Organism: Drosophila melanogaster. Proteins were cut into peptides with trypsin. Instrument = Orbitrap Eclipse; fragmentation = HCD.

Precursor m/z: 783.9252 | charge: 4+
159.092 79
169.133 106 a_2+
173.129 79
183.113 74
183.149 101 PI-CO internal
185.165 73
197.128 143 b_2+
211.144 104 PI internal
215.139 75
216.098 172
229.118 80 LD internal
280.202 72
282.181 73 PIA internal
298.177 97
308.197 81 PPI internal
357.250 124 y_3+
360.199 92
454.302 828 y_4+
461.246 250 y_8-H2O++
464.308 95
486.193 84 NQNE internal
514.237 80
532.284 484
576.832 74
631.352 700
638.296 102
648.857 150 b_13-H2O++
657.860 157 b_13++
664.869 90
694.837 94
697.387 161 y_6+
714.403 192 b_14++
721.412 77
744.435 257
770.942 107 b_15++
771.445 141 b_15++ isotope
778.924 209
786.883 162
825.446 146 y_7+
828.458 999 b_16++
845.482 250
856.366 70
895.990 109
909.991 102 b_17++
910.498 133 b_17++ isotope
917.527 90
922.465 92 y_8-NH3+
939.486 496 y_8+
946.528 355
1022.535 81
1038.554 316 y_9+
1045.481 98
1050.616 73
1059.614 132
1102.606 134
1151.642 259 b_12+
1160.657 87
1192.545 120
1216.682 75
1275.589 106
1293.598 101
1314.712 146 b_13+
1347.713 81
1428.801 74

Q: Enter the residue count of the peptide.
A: Length: 28 residues.

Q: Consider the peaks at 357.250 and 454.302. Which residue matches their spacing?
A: Difference 97.052, in line with proline (P) (residue mass 97.053).

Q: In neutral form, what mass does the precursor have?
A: With 1.00728 as the proton mass, (m/z − 1.00728) × 4 = 3131.672 Da.

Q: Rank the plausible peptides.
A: VPIASNAVRAATYLLDYYLVNQNEPPIK, high, 99%

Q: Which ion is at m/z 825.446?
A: The signal at m/z 825.446 is annotated y_7+: the last 7 residues (QNEPPIK), charge 1+.

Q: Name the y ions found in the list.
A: y3, y4, y6, y7, y8 and y9.

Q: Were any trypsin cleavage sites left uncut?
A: Total missed: 1 (after R9).